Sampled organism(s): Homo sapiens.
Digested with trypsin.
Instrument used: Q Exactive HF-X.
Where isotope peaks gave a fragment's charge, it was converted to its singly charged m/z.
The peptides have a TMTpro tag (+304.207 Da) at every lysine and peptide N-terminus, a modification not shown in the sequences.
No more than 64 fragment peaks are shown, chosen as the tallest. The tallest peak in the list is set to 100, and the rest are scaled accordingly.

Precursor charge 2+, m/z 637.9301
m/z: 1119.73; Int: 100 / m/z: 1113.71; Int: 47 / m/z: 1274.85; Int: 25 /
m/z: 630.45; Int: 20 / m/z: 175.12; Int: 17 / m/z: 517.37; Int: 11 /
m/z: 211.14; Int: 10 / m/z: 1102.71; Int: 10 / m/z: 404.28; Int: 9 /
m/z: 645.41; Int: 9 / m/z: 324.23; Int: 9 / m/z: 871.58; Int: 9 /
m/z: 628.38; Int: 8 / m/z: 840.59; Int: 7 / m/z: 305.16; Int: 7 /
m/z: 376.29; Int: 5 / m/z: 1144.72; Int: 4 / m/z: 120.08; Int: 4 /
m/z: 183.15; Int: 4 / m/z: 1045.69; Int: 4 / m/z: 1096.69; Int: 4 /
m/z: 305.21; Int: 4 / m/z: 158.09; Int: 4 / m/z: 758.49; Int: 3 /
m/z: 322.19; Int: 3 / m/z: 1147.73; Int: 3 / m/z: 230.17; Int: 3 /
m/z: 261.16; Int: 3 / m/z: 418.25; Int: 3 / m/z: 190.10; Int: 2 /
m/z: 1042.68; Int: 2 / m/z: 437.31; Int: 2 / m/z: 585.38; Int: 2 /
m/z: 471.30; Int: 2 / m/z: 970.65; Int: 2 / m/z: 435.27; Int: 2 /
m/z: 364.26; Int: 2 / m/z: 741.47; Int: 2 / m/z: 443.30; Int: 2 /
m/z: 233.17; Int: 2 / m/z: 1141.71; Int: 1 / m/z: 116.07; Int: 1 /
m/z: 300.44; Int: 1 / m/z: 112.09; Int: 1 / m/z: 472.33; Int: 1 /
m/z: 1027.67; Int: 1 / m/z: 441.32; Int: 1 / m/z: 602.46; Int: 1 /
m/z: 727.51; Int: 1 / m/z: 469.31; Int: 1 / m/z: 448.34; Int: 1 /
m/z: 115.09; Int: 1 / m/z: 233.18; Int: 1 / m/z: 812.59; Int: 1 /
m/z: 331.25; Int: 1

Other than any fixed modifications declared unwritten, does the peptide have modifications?
No, none to report.

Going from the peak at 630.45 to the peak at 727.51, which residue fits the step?
Gap of 97.06 observed, consistent with residue mass 97.05 for proline (P).

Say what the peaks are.
112.09 (immonium R-NH3), 120.08 (immonium F), 158.09 (y1-NH3), 175.12 (y1), 305.16 (y2-NH3), 305.21 (cleaved tag), 322.19 (y2), 324.23 (int(LLP)), 376.29 (a1), 404.28 (b1), 418.25 (y3-NH3), 435.27 (y3), 437.31 (int(LLPL)), 471.30 (int(PLIF)), 517.37 (b2), 602.46 (a3), 628.38 (y5-NH3), 630.45 (b3), 645.41 (y5), 727.51 (b4), 741.47 (y6-NH3), 758.49 (y6), 812.59 (a5), 840.59 (b5), 871.58 (y7), 1274.85 (parent)

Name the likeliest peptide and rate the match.
VLLPLIFR
Confidence in the match: 0.99

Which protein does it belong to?
Band 3 anion transport protein (SLC4A1, P02730), residues 872 to 879.

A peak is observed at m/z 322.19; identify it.
The peak at m/z 322.19 is assigned to y2, which represents the last 2 residues (FR), charge 1+.

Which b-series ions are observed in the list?
b1, b2, b3, b4 and b5.

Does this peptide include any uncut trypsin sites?
Zero missed sites.